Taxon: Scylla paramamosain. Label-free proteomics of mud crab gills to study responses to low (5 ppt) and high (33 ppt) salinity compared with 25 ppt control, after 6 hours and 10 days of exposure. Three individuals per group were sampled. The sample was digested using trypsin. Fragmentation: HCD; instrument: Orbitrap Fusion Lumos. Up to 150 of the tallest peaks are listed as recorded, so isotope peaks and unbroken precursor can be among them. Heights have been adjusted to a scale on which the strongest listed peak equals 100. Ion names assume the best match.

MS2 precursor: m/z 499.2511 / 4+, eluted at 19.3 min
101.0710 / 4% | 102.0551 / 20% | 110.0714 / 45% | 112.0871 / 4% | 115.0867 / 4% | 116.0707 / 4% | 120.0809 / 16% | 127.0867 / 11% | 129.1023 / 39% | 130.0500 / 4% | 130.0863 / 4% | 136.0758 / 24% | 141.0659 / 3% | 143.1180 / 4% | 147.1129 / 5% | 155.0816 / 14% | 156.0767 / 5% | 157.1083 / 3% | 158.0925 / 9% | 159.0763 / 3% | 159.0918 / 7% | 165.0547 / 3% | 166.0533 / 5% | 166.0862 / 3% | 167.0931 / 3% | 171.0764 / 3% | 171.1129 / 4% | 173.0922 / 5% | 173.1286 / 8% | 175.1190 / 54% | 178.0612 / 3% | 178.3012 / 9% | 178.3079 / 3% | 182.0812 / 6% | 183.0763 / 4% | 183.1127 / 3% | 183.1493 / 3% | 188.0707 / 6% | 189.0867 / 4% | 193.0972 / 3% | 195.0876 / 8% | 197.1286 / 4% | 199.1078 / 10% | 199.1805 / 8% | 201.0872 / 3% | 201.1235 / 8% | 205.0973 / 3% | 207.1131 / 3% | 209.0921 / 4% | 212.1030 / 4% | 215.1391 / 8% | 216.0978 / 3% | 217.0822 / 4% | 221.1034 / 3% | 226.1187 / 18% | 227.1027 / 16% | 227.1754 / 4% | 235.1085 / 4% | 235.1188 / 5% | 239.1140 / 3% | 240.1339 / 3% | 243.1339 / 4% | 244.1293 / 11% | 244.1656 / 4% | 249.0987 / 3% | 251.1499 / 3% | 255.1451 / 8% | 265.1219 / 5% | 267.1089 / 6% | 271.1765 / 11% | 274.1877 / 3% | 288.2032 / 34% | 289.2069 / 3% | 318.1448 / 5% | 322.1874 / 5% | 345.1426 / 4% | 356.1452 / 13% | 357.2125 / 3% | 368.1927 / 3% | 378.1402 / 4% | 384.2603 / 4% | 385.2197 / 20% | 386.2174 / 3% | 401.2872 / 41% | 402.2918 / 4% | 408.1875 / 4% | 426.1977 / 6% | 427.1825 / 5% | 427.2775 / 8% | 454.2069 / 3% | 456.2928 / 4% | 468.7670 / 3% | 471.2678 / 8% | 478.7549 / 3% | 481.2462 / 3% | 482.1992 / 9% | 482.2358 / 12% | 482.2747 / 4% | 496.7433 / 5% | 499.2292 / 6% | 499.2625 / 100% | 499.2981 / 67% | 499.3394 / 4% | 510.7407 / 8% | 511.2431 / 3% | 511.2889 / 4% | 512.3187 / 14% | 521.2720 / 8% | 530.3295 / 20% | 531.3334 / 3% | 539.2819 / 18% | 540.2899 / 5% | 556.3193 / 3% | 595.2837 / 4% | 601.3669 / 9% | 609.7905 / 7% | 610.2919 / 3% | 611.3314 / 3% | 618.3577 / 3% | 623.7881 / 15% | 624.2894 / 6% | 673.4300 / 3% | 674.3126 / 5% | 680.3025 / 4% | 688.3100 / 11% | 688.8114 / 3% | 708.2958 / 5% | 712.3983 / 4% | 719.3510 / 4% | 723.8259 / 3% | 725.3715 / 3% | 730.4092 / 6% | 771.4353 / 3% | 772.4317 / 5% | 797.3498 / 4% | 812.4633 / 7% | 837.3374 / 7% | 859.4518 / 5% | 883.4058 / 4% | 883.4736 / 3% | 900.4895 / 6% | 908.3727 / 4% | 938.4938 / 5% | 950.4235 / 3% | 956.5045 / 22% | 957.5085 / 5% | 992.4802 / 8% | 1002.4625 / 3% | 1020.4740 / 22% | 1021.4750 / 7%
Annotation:
| m/z | ion |
|---|---|
| 175.1190 | y1 +R |
| 288.2032 | y2 +I |
| 401.2872 | y3 +L |
| 530.3295 | y4 +E |
| 601.3669 | y5 +A |
| 730.4092 | y6 +E |
| 859.4518 | y7 +E |
| 956.5045 | y8 +P |
| 478.7549 | y8++ |
| 719.3510 | y12++ |
| 201.0872 | b2 +EA |
| 797.3498 | b14++ |
| 157.1083 | y1-H2O |
| 158.0925 | y1-NH3 |
| 271.1765 | y2-NH3 |
| 384.2603 | y3-NH3 |
| 512.3187 | y4-H2O |
| 712.3983 | y6-H2O |
| 938.4938 | y8-H2O |
| 183.0763 | b2-H2O |
| 426.1977 | b4-H2O |
| 427.1825 | b4-NH3 |
| 539.2819 | b5-H2O |
| 1020.4740 | b9-H2O |
| 510.7407 | b9-H2O++ |
| 623.7881 | b11-H2O++ |
| 688.3100 | b12-H2O++ |
| 723.8259 | b13-H2O++ |
| 102.0551 | a1 |
| 173.0922 | a2 |
| 173.1286 | int. IS-CO |
| 183.1127 | int. IS-H2O |
| 199.1078 | int. PE-CO |
| 199.1805 | int. LI-CO |
| 201.1235 | int. IS |
| 209.0921 | int. PE-H2O |
| 215.1391 | int. EL-CO |
| 216.0978 | int. SQ |
| 227.1027 | int. PE |
| 227.1754 | int. LI |
| 235.1188 | int. HP |
| 239.1140 | int. EH-CO |
| 243.1339 | int. EL |
| 244.1293 | int. DK |
| 249.0987 | int. EH-H2O |
| 267.1089 | int. EH |
| 345.1426 | int. SQE |
| 356.1452 | int. PEE |
| 357.2125 | int. DKI |
| 482.1992 | int. SQEH |
| 101.0710 | immonium Q |
| 110.0714 | immonium H |
| 112.0871 | immonium R-NH3 |
| 289.2069 | y2 M+1 |
| 402.2918 | y3 M+1 |
| 511.2431 | b9-H2O++ M+1 |
| 531.3334 | y4 M+1 |
| 540.2899 | b5-H2O M+1 |
| 624.2894 | b11-H2O++ M+1 |
| 688.8114 | b12-H2O++ M+1 |
| 957.5085 | y8 M+1 |
| 1021.4750 | b9-H2O M+1 |
Best hit: EADKISQEHPEEAELIR
ID confidence: 99%
Not ruled out: nothing close
Error: +0.0 ppm; Bonds covered: 10 of 16; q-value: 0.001; Stretches of unproven order: E1-A2, D3-I5, S6-H9